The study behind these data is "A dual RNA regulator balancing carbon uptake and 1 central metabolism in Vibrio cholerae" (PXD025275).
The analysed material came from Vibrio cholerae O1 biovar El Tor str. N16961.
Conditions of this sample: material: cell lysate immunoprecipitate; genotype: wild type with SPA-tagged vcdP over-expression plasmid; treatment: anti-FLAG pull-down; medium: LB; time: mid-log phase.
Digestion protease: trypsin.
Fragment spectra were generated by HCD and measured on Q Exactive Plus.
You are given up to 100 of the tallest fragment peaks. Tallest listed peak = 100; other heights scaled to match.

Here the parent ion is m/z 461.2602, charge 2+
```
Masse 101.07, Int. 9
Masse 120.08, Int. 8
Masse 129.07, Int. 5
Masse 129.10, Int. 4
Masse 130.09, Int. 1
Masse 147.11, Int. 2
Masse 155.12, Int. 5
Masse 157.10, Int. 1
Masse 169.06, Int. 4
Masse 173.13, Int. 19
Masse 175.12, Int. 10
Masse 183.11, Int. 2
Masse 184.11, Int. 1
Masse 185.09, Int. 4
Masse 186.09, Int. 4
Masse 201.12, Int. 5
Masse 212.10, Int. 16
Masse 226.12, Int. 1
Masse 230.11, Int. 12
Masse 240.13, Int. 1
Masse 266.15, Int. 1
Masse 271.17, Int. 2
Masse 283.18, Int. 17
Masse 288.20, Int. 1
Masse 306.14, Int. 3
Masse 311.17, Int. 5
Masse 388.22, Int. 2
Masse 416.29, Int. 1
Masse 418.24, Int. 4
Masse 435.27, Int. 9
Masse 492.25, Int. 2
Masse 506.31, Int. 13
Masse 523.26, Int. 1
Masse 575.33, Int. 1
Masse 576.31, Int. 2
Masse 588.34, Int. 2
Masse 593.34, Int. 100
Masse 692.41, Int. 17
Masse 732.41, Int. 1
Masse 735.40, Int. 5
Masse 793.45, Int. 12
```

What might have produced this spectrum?
* GATVSAFIR 99%

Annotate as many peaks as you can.
101.07 (a2) | 120.08 (immonium F) | 129.07 (b2) | 173.13 (int TV-CO) | 175.12 (y1) | 183.11 (int TV-H2O) | 201.12 (int TV) | 212.10 (b3-H2O) | 230.11 (b3) | 271.17 (y2-NH3) | 288.20 (y2) | 306.14 (int SAF) | 311.17 (b4-H2O) | 388.22 (y7-H2O^2) | 418.24 (y3-NH3) | 435.27 (y3) | 506.31 (y4) | 575.33 (y5-H2O) | 576.31 (y5-NH3) | 593.34 (y5) | 692.41 (y6) | 793.45 (y7)

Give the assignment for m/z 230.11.
m/z 230.11 corresponds to b3, i.e. the first 3 residues (GAT), charge 1+.